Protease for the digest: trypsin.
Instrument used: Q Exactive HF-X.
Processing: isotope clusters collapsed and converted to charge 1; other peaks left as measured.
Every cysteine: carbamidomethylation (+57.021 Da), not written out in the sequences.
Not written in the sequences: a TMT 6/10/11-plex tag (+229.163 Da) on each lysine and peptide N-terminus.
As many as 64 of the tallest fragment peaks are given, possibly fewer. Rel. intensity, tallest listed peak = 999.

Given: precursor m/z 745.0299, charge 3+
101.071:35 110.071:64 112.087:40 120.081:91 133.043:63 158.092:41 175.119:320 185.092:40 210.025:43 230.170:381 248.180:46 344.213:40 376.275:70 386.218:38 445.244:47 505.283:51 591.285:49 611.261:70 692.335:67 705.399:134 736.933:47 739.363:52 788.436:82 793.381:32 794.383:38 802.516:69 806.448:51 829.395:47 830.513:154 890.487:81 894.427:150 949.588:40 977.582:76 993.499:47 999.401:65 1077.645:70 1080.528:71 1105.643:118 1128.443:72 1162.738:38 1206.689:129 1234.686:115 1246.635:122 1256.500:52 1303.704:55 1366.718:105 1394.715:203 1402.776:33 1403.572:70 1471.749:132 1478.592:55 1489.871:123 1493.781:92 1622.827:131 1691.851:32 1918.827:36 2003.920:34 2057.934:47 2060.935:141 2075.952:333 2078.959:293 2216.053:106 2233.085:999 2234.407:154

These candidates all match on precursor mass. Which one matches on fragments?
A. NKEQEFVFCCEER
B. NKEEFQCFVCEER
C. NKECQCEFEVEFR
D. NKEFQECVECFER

The peptide is NKEFQECVECFER (D). Match counts for b and y ions: 6 for A, 7 for B, 4 for C and 14 for D.

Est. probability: 0.99
What each peak is: 175.119 = y1, 611.261 = y4, 999.401 = y7, 1128.443 = y8, 1256.500 = y9, 1403.572 = y10, 344.213 = b1, 830.513 = b3, 977.582 = b4, 1105.643 = b5, 1234.686 = b6, 1394.715 = b7, 1493.781 = b8, 1622.827 = b9, 158.092 = y1-NH3, 802.516 = a3, 949.588 = a4, 1077.645 = a5, 1206.689 = a6, 1366.718 = a7, 739.363 = precursor-NH3 3+, 2233.085 = precursor, 101.071 = immonium Q, 112.087 = immonium R-NH3, 120.081 = immonium F, 133.043 = immonium C(cam), 230.170 = tag ion